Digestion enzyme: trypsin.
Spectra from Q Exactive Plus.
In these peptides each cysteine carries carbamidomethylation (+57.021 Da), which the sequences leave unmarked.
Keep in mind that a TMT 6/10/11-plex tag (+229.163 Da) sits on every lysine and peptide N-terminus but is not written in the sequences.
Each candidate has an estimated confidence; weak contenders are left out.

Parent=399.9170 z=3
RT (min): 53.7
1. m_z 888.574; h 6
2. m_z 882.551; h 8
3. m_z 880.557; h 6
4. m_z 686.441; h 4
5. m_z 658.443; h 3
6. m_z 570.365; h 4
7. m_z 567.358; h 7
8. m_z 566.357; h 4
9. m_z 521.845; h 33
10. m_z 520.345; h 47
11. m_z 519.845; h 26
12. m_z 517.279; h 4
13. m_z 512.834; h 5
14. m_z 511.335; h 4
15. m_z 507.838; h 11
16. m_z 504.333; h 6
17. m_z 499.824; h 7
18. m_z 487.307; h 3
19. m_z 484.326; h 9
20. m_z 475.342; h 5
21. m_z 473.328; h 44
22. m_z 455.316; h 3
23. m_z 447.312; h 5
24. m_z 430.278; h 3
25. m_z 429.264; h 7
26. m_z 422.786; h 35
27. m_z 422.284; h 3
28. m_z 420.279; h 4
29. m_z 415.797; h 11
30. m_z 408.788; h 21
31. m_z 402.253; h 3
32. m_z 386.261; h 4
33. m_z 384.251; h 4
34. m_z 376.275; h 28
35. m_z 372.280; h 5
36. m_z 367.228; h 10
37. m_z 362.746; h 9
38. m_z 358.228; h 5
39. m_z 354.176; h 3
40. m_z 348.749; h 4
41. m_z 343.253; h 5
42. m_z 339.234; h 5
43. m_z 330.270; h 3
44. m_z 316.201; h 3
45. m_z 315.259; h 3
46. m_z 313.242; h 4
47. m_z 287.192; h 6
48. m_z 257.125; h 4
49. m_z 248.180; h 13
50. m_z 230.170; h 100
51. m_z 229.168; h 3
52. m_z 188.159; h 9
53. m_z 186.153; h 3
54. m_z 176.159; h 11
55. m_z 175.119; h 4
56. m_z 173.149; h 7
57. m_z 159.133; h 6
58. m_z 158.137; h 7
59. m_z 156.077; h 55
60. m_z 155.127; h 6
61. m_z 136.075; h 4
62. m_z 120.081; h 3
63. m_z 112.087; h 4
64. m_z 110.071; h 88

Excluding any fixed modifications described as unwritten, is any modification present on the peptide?
Nope.

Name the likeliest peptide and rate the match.
#1 LSGKPTH (high)

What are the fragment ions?
230.170 is whole tag, 110.071 is immonium H, 156.077 is y1, 422.786 is b4++, 343.253 is b1, 512.834 is b6-H2O++, 257.125 is y2, 315.259 is a1, 354.176 is y3, 487.307 is b3